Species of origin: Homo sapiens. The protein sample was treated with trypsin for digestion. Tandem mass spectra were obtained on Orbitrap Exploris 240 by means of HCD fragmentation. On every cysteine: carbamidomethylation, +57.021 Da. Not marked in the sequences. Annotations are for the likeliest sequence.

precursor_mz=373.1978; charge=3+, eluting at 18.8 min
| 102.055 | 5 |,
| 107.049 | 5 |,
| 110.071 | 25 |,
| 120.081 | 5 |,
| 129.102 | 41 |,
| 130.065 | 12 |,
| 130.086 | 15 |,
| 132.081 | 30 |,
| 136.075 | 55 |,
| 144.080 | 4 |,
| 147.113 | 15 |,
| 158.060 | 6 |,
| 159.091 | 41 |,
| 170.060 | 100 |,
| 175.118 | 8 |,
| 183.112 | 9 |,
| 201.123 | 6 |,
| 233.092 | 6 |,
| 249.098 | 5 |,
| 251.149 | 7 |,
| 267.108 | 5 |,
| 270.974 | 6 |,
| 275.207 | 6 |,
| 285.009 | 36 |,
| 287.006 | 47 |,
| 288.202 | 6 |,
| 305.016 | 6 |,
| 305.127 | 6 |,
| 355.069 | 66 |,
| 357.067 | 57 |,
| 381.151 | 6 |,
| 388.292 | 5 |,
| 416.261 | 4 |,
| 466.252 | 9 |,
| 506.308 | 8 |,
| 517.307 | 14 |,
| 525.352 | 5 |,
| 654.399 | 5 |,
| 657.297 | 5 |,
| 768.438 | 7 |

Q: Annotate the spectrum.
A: 147.113 [y1+], 275.207 [y2+], 388.292 [y3+], 525.352 [y4+], 654.399 [y5+], 768.438 [y6+], 466.252 [y7++], 129.102 [y1-H2O+], 130.086 [y1-NH3+], 381.151 [int. NEH], 102.055 [Imm-E], 110.071 [Imm-H], 136.075 [Imm-Y], 159.091 [Imm-W]

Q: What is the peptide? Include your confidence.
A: WYNEHLKK
Posterior probability: 0.99

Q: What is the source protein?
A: Exosome complex exonuclease RRP44 (DIS3, Q9Y2L1), residues 155 to 162.

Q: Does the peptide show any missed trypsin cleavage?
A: The missed-cleavage count is 1, with no cut after K7.